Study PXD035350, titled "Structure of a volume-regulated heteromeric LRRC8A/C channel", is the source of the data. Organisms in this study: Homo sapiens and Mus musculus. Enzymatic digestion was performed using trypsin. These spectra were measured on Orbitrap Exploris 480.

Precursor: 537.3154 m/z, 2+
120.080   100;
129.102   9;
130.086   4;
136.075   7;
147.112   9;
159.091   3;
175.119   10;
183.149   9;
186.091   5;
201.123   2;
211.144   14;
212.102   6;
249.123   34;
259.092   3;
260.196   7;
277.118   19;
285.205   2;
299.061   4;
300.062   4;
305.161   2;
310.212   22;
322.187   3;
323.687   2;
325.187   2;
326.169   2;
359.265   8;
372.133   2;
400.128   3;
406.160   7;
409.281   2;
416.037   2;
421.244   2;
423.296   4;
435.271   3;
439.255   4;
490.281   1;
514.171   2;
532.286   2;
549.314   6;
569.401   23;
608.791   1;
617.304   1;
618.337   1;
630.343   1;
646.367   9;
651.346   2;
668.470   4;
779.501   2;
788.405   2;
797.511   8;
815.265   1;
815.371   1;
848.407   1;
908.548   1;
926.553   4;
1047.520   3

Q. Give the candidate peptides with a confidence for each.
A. FEEVPIVIK (99%)

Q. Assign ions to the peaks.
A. y1 at 147.11, y2 at 260.20, y3 at 359.27, y5 at 569.40, y5++ at 285.21, y6 at 668.47, y7 at 797.51, y8 at 926.55, b2 at 277.12, b3 at 406.16, y1-H2O at 129.10, y1-NH3 at 130.09, y7-H2O at 779.50, y8-H2O at 908.55, a2 at 249.12, int(PI-CO) at 183.15, int(PI) at 211.14, int(EE) at 259.09, int(VPI) at 310.21, int(EVP) at 326.17, int(VPIV) at 409.28, int(PIVI) at 423.30, int(EVPI) at 439.26, imm. F at 120.08

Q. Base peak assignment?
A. The ion observed at m/z 120.080 is imm. F. It represents the immonium ion of phenylalanine.